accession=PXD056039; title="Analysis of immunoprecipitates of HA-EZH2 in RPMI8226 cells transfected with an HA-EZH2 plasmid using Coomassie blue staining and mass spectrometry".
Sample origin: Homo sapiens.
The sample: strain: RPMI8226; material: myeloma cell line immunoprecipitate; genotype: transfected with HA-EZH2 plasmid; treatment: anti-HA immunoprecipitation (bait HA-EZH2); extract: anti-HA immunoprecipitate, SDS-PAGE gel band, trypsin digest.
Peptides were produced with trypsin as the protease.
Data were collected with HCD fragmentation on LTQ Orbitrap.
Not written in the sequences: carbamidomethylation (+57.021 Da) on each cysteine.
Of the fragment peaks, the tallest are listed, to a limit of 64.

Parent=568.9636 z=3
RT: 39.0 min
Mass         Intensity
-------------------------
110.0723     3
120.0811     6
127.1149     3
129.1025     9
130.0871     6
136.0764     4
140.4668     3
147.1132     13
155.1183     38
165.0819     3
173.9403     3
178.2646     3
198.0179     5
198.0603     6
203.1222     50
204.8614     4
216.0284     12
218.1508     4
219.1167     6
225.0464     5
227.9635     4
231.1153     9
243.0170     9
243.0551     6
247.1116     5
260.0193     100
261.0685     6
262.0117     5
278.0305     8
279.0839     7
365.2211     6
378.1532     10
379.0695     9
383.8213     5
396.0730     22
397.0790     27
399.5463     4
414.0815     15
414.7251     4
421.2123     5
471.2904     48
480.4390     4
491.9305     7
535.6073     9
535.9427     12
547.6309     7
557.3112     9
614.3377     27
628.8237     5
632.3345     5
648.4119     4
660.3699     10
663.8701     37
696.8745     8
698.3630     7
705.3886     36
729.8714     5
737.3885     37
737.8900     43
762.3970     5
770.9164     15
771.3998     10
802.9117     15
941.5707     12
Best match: VMM(ox)VNGDHRIGIFAK selected as M+1
Confidence in the match: confident
Modifications: oxidation on M3; Molecular formula: C74H122N22O20S2; Calculated mass: 1702.8647 Da; Explained intensity: 50%; Bond coverage: 10 of 14; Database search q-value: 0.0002; Precursor neutral mass: 1703.869 Da (M+1 peak)
Labelled peaks: 110.0723 = imm(H) | 120.0811 = imm(F) | 129.1025 = y1-H2O | 130.0871 = y1-NH3 | 147.1132 = y1 | 203.1222 = a2 | 218.1508 = y2 | 231.1153 = b2 | 365.2211 = y3 | 378.1532 = b3 | 471.2904 = y8++ | 491.9305 = y13+++ | 535.6073 = y14+++ | 535.9427 = y14+++ 13C | 557.3112 = y10++ | 614.3377 = y11++ | 648.4119 = y6 | 663.8701 = y12++ | 705.3886 = y13-CH4SO++ | 737.3885 = y13++ | 737.8900 = y13++ 13C | 802.9117 = y14++ | 941.5707 = y8